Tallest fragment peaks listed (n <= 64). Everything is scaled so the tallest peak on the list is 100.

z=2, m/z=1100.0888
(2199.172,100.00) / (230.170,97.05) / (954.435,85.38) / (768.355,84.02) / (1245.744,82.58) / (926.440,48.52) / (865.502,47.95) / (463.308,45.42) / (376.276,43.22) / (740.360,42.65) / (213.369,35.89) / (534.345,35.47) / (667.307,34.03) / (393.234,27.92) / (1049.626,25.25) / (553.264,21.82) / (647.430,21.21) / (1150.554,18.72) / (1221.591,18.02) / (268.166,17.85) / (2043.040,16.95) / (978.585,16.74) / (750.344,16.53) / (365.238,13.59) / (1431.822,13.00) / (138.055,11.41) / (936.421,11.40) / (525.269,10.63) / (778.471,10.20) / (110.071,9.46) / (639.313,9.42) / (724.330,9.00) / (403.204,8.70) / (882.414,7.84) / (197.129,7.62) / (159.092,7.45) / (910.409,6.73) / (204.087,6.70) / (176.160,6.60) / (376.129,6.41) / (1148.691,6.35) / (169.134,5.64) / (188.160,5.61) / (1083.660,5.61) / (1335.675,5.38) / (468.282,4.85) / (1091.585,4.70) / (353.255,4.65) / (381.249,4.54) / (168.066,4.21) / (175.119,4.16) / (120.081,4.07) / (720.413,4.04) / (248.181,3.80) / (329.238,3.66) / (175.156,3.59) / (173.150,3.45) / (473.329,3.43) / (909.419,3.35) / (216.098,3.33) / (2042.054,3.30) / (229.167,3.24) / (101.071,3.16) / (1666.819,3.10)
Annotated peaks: 159.09 -> imm(W); 169.13 -> int. PV-CO; 197.13 -> int. PV; 216.10 -> int. NT; 230.17 -> intact tag; 268.17 -> int. PVA; 365.24 -> a1; 376.13 -> int. C[Carbamidomethyl]NT; 376.28 -> y1; 381.25 -> int. PVAI; 393.23 -> b1; 403.20 -> int. AISM; 463.31 -> y2; 468.28 -> int. PVAIS; 525.27 -> a2; 534.35 -> y3; 553.26 -> b2; 639.31 -> a3; 647.43 -> y4; 667.31 -> b3; 740.36 -> a4; 750.34 -> b4-H2O; 768.36 -> b4; 778.47 -> y5; 865.50 -> y6; 926.44 -> a5; 936.42 -> b5-H2O; 954.44 -> b5; 978.59 -> y7; 1049.63 -> y8; 1091.59 -> precursor-NH3++; 1148.69 -> y9; 1150.55 -> b7; 1221.59 -> b8; 1245.74 -> y10; 1431.82 -> y11; 2199.17 -> precursor
Candidates, best first:
- [TMT6plex]-YC[Carbamidomethyl]NTWPVAISMLASK[TMT6plex] (0.99)
Formula: C94[13C]8H161N21[15N]2O26S2
Theoretical neutral mass: 2198.1634 Da
Error: -0.1 ppm
Backbone bonds with an ion: 14 of 14
Species: Homo sapiens
Order taken from the database: none

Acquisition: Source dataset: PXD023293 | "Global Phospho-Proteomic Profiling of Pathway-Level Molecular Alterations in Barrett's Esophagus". Source organism: Homo sapiens. Conditions of this sample: material: esophageal biopsy; multiplexed: Barrett's esophagus, paired adjacent normal and non-Barrett's control biopsies. The digesting enzyme was trypsin. The experiment used Q Exactive HF-X as its mass spectrometer. The peak lists were processed by MaxQuant, which moves fragments of known charge to their 1+ m/z.